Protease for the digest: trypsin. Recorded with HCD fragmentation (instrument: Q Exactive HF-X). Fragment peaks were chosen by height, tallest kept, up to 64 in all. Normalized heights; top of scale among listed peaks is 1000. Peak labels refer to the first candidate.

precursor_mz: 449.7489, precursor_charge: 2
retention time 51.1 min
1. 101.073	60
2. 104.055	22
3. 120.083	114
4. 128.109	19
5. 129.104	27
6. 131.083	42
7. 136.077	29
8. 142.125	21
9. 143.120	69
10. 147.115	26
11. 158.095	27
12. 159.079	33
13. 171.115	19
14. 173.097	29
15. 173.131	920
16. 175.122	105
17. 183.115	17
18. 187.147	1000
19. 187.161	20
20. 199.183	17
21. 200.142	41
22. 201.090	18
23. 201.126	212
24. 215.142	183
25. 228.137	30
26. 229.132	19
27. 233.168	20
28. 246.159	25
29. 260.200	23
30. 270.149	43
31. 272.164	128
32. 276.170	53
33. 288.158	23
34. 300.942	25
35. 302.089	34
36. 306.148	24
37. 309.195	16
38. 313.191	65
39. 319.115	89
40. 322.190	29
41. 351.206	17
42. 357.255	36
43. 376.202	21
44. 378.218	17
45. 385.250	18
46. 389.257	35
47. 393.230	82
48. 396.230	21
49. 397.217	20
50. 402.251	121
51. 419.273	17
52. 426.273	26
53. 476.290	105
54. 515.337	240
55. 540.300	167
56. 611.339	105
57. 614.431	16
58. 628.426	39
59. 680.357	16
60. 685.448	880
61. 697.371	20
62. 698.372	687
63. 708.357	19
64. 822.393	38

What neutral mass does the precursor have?
It is 897.483 Da, since (m/z − 1.00728) × 2 gives that value.

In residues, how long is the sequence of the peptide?
Residues: 8.

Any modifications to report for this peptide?
Nope.

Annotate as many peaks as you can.
175.122 -> y1 +R | 246.159 -> y2 +A | 393.230 -> y3 +F | 540.300 -> y4 +F | 611.339 -> y5 +A | 698.372 -> y6 +S | 201.126 -> b2 +SL | 288.158 -> b3 +S | 158.095 -> y1-NH3 | 229.132 -> y2-NH3 | 376.202 -> y3-NH3 | 680.357 -> y6-H2O | 183.115 -> b2-H2O | 270.149 -> b3-H2O | 173.131 -> a2 | 131.083 -> internal SA-CO | 159.079 -> internal SA | 306.148 -> internal SAF | 120.083 -> imm. F

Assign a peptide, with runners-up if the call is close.
SLSAFFAR
Confidence: near certain
Looks chimeric with: TIGIIGLGR/2 at m/z 450.29, with 215.142 -> b2 | 272.164 -> b3 | 385.250 -> b4 | 402.251 -> y4 | 515.337 -> y5 | 628.426 -> y6 | 685.448 -> y7